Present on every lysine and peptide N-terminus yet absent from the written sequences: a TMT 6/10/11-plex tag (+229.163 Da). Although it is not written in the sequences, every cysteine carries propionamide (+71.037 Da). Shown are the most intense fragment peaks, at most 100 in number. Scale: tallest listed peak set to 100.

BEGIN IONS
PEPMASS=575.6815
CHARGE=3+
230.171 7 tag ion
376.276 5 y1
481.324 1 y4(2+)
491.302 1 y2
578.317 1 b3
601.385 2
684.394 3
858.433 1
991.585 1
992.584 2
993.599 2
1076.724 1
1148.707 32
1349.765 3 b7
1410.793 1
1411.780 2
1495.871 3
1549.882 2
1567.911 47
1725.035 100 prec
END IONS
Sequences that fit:
- GYQWLKDK (high)
Modified residues: only the fixed ones
Monoisotopic mass: 1724.0230 Da
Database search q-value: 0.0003
From protein: Voltage-gated potassium channel subunit beta-2 (Kcnab2, P62482)
Protein positions: 269-276
Stretches of unproven order: G1-Q3, L5-K6

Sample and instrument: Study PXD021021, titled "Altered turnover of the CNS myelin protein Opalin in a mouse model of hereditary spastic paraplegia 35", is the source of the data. Origin (species): Mus musculus. Recorded for this sample: material: brain myelin; mixed conditions: wild type and FA2H knockout at 6, 13 and 17 months. Peptides were generated by digestion with trypsin. What were the spectra measured on? LTQ Orbitrap Velos. The software merged each recognised isotope cluster into one peak at charge 1.